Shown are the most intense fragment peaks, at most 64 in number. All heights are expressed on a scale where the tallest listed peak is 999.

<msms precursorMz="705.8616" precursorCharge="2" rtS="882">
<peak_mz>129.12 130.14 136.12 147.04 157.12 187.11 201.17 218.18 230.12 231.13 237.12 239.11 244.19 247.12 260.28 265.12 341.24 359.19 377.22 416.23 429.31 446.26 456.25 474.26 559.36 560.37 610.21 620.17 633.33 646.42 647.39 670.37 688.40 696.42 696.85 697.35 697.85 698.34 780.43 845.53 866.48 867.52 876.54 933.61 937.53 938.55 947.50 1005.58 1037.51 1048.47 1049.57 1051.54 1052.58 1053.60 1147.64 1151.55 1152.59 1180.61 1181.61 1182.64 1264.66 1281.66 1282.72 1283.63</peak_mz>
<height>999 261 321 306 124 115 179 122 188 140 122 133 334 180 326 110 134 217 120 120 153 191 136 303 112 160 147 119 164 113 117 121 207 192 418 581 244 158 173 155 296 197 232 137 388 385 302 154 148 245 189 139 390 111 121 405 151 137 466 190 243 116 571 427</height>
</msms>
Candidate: KTEN(+0.98)AGYSIGEIK
ID confidence: high, 98%
Mods: deamidation on N4
Error: +3.4 ppm
Matched intensity: 57%
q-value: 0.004
Protein match: DNA/RNA-binding protein Alba (albA, A9A323)
Protein positions: 55-67
Taxon: Nitrosopumilus maritimus
Order not fixed by the main ion series: G6-Y7, G10-E11
Assignments:
129.12 → y(1)-H2O+
136.12 → imm. Y
147.04 → y(1)+
230.12 → b(2)+
260.28 → y(2)+
341.24 → b(3)-H2O+
359.19 → b(3)+
429.31 → y(4)-NH3+
446.26 → y(4)+
456.25 → b(4)-H2O+
474.26 → b(4)+
559.36 → y(5)+
646.42 → y(6)+
697.35 → precursor-H2O++
866.48 → y(8)+
867.52 → y(8)+ iso1
937.53 → y(9)+
947.50 → b(9)-H2O+
1005.58 → b(10)-NH3+
1052.58 → y(10)+
1053.60 → y(10)+ iso1
1151.55 → b(11)+
1152.59 → b(11)+ iso1
1181.61 → y(11)+
1182.64 → y(11)+ iso1
1264.66 → b(12)+
1282.72 → y(12)+
1283.63 → y(12)+ iso1

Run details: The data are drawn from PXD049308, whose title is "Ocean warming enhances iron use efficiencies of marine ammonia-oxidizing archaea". The sample analysed here came from Nitrosopumilus maritimus SCM1. Experimental condition: strain: SCM1; material: whole cells; medium: trace metal clean medium with 1 mM ammonia. Protein cleavage by trypsin. Acquisition instrument: Orbitrap Fusion. MS2 resolution: low (0.5 m/z tolerance).